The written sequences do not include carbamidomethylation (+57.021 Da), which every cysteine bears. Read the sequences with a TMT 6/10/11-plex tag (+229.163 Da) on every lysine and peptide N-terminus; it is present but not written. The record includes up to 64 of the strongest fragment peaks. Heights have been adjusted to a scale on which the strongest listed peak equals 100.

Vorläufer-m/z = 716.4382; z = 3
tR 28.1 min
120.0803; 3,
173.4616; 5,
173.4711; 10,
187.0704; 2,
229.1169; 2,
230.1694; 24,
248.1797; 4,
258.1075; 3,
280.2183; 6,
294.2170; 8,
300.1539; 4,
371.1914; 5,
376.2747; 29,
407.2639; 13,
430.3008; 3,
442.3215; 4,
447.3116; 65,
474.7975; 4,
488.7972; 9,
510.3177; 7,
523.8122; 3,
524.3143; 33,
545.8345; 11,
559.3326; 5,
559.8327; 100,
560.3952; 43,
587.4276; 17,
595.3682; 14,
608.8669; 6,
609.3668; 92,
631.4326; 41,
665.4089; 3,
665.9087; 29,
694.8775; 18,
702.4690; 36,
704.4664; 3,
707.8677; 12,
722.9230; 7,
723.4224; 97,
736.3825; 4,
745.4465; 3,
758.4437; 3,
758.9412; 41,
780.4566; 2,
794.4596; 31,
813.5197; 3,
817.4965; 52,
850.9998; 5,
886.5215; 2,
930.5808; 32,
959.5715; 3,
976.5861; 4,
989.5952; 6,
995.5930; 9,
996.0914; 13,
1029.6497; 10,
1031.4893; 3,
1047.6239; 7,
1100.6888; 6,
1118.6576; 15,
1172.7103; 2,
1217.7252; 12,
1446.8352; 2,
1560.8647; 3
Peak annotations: {"376.2747": "y(1)", "447.3116": "y(2)", "560.3952": "y(3)", "631.4326": "y(4)", "702.4690": "y(5)", "817.4965": "y(6)", "930.5808": "y(7)", "1029.6497": "y(8)", "1100.6888": "y(9)", "587.4276": "b(1)", "294.2170": "b(1)^2+", "813.5197": "b(3)", "407.2639": "b(3)^2+", "976.5861": "b(4)", "488.7972": "b(4)^2+", "1047.6239": "b(5)", "524.3143": "b(5)^2+", "1118.6576": "b(6)", "559.8327": "b(6)^2+", "1217.7252": "b(7)", "609.3668": "b(7)^2+", "665.9087": "b(8)^2+", "723.4224": "b(9)^2+", "758.9412": "b(10)^2+", "794.4596": "b(11)^2+", "850.9998": "b(12)^2+", "886.5215": "b(13)^2+", "187.0704": "int(DA)", "229.1169": "int(LD)", "258.1075": "int(DAA)", "300.1539": "int(LDA)", "371.1914": "int(LDAA)", "230.1694": "whole tag"}
Suggested sequence: KPEYAAVLDAAIAK
Confidence: 0.99
Matched intensity: 83%
Cleavages seen: 12 of 13
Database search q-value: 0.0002
Protein match: Transaldolase (CTHT_0013420, G0S1F6)
Residues: 46-59
Taxon: Chaetomium thermophilum
Neutral mass: 2146.293 Da
Order not shown by the fragments: P2-E3

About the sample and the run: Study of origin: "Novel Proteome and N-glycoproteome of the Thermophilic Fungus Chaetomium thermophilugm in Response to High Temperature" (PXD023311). Derived from Thermochaetoides thermophila. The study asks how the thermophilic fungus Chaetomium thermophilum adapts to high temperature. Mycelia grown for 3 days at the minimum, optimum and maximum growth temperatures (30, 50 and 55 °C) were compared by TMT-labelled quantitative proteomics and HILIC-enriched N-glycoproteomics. Proteolysis: trypsin. Spectra were recorded on Q Exactive Plus using HCD fragmentation.